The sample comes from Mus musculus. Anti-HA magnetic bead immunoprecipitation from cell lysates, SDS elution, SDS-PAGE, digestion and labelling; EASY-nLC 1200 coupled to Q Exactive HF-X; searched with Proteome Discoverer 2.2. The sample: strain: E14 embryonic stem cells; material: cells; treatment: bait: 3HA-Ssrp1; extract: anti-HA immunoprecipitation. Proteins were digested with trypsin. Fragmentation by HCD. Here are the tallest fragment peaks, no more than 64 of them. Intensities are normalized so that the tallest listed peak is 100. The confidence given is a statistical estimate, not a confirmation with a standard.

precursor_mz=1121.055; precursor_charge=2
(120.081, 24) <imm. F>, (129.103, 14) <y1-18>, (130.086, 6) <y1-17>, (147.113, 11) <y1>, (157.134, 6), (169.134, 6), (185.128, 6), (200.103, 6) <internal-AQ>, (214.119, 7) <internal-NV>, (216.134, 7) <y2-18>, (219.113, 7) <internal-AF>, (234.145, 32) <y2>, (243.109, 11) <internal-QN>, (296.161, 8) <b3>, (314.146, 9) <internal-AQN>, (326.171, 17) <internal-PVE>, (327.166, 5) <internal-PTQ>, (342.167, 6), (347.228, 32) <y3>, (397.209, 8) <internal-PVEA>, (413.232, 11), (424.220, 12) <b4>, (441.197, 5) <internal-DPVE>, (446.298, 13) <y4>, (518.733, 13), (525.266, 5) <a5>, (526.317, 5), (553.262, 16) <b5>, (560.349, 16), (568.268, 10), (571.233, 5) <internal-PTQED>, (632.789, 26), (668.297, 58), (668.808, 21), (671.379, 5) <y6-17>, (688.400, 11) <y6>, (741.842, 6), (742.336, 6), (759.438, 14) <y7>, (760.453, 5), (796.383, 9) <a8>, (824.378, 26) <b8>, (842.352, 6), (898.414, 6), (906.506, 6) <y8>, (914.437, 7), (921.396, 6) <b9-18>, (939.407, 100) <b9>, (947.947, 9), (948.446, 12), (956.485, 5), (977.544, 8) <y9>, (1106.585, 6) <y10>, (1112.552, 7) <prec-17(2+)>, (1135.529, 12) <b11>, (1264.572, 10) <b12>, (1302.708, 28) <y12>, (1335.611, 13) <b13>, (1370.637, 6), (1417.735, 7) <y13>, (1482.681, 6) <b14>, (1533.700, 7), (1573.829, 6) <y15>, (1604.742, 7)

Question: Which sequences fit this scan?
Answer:
  PPTQEDGVDPVEAFAQNVLSK - very strong

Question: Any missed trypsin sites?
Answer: No missed sites.

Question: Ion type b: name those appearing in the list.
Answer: b3, b4, b5, b8, b9, b11, b12, b13 and b14.

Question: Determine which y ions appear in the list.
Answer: y1, y2, y3, y4, y6, y7, y8, y9, y10, y12, y13 and y15.